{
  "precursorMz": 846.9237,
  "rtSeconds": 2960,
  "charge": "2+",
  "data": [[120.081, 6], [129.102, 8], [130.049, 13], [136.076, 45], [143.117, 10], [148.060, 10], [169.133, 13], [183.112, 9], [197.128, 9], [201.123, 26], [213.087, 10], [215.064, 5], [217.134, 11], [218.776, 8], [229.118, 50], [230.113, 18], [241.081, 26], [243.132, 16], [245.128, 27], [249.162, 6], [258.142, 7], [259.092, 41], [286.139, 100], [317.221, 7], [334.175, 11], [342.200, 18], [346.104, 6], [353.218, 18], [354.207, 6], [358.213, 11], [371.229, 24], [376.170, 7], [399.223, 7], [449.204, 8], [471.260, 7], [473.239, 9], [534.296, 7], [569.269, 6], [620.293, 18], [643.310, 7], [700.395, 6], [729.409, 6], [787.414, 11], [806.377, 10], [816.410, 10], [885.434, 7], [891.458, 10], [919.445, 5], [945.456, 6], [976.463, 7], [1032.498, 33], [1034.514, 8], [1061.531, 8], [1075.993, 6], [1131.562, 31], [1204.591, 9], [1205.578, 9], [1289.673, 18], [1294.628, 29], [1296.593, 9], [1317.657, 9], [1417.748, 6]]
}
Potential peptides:
- LDGLYVSERGNIVEE (0.99)
Modified residues: none | Calculated mass: 1691.8366 Da | Explained intensity: 55% | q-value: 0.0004 | Neutral mass: 1691.833 Da | Specificity: one end was not made by the enzyme
Matched peaks:
148.06  y1 +E
376.17  y3 +VE
816.41  y7
945.46  y8 +E
473.24  y8++
1032.50  y9 +S
1131.56  y10 +V
1294.63  y11 +Y
229.12  b2 +LD
286.14  b3 +G
399.22  b4 +L
1204.59  b11
130.05  y1-H2O
259.09  y2-H2O
201.12  a2
258.14  a3
371.23  a4
334.18  internal-GLY
342.20  internal-IVE
449.20  internal-DGLY
136.08  immonium Y

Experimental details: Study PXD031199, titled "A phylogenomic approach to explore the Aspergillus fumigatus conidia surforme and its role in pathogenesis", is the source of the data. Sample details: material: conidial surface peptides (trypsin shaving); medium: potato dextrose agar. The digest was prepared with trypsin. Acquired on Q Exactive HF.